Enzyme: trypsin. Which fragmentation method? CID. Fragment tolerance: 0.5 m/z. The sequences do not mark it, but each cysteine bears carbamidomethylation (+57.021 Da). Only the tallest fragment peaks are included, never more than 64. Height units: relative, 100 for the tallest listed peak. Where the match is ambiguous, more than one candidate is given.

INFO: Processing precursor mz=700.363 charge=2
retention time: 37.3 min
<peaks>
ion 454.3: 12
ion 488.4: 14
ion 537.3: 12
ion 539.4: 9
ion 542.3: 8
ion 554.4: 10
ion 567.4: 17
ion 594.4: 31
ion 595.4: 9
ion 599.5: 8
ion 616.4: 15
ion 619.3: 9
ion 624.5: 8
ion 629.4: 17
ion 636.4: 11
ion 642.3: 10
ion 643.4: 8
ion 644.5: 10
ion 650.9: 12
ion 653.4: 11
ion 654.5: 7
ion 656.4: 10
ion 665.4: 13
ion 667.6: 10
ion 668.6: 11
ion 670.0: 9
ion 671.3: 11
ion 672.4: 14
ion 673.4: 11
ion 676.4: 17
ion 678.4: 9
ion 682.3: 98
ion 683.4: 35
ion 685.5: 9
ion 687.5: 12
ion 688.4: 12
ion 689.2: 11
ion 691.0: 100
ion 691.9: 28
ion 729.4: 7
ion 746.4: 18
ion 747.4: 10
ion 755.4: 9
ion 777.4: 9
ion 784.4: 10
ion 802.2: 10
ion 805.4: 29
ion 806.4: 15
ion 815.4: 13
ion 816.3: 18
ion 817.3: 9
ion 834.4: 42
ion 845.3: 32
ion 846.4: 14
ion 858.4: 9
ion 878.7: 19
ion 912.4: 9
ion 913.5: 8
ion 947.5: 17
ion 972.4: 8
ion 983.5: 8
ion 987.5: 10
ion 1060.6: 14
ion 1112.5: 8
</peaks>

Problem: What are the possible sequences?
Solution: AAQAAEELQAEIR
Estimated probability: 0.99
Also possible: -

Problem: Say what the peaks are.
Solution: {"y4": 488.4, "b6": 542.3, "y5": 616.4, "b7-H2O": 653.4, "b7": 671.3, "precursor-H2O^2": 691.0, "y6": 729.4, "b8": 784.4, "y7": 858.4, "b9": 912.4, "b10": 983.5, "y8": 987.5}

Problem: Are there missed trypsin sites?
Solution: No site was missed.

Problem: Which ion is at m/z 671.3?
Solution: Ion: b7. m/z: 671.3. Corresponds to the first 7 residues (AAQAAEE), charge 1+.